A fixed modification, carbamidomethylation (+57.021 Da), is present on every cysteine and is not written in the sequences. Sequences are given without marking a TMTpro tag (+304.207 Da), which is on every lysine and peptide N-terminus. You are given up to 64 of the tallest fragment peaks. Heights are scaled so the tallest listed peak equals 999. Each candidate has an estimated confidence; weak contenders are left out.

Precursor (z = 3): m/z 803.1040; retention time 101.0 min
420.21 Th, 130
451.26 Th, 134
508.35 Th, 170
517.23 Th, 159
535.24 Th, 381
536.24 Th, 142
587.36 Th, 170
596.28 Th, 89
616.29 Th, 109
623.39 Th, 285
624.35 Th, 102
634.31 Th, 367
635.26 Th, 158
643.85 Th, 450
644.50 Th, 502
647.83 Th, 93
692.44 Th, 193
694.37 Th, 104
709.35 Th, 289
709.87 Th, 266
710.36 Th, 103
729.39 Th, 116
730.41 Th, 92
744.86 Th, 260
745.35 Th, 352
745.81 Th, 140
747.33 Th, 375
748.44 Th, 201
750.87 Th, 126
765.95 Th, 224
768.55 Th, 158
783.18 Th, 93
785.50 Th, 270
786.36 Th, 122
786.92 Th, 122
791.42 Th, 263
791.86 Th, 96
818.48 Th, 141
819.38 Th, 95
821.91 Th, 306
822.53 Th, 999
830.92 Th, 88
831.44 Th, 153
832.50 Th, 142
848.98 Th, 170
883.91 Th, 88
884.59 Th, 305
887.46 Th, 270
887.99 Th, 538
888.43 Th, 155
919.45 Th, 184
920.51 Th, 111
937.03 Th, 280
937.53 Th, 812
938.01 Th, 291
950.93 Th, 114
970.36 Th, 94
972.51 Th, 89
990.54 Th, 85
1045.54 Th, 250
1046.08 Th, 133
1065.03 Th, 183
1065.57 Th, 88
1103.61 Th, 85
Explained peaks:
mz,ion
937.53,b_16²⁺
887.99,b_15²⁺
643.85,b_10-H2O²⁺
535.24,y_5
747.33,y_7
634.31,y_6
745.35,b_12²⁺
821.91,b_14-H2O²⁺
709.35,b_11²⁺
748.44,y_7 isotope
919.45,y_9
517.23,y_5-H2O
635.26,y_6 isotope
536.24,y_5 isotope
818.48,y_8
420.21,y_4
729.39,y_7-H2O
920.51,y_9 isotope
616.29,y_6-H2O
819.38,y_8 isotope
830.92,b_14²⁺
1103.61,y_11
990.54,y_10
Best candidate: NIEDGGSLTILATALVDTGSR
Confidence: high
Modifications: only the fixed ones; Molecular formula: C96[13C]7H176N26[15N]2O37; Monoisotopic mass: 2406.2927 Da; Intensity explained: 42%; Backbone bonds with an ion: 8 of 20; From protein: Transcription termination factor Rho (rho, A0A291QGB5); Location: 556-576; Observed mass: 2406.290 Da; Order taken from the database: N1-I10, T18-R21

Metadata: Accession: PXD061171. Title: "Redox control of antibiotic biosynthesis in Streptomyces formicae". The origin of the sample is Streptomyces formicae. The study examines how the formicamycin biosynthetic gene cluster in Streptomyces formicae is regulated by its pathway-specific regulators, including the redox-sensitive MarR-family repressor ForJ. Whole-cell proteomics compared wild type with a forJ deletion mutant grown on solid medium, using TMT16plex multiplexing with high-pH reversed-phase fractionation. Conditions of this sample: material: whole-cell biomass; medium: SFM agar; time: 5 days growth. Proteins were proteolysed with trypsin. Tandem mass spectra were obtained on Orbitrap Eclipse by means of CID fragmentation. Fragment masses are of low resolution, good to about 0.5 m/z.